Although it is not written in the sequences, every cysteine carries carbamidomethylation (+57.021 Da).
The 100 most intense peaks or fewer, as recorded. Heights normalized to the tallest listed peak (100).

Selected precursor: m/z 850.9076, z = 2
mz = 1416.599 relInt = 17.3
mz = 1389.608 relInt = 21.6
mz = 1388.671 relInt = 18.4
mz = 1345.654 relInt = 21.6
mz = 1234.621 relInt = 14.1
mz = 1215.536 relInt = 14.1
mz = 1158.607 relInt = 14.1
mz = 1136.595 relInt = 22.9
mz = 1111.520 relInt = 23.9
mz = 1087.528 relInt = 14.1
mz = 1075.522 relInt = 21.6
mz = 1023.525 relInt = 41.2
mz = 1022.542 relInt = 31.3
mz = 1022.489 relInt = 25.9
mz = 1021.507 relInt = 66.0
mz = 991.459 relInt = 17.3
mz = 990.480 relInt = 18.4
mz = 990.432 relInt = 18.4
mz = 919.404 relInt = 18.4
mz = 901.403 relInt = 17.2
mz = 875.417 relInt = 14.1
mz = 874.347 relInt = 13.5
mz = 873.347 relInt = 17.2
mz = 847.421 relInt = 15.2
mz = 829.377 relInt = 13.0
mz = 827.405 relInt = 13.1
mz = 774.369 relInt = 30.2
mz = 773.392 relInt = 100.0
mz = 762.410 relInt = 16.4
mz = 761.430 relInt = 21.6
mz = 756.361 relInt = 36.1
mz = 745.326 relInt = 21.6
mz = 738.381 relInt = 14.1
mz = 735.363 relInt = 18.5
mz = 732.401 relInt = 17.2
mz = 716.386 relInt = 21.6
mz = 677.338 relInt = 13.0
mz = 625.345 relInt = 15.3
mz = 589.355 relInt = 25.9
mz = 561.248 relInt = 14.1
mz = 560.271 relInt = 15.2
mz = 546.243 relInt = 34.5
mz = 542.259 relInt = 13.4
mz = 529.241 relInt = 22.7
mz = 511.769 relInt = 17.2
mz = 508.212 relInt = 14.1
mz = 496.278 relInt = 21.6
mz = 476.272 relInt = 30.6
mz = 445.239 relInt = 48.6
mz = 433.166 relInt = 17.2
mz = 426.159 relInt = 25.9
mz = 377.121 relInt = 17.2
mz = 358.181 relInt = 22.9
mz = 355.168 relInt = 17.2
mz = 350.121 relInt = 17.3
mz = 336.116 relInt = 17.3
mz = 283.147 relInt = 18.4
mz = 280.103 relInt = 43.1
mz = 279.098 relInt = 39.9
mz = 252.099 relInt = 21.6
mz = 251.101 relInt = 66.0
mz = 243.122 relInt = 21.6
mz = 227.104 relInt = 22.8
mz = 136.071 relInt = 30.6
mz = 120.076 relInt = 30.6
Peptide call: YSAADCPLSFLISEK - 0.90
Monoisotopic mass: 1699.8127 Da
Cleavages seen: 4 of 14
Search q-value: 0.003
Annotation: b_2 251.10; y_4 476.27; y_5 589.36; b_5 508.21

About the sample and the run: This one is from Homo sapiens. Sample conditions: strain: 585A1 induced pluripotent stem cell line; material: cells. Proteins were digested with trypsin. These spectra were measured on TripleTOF 5600.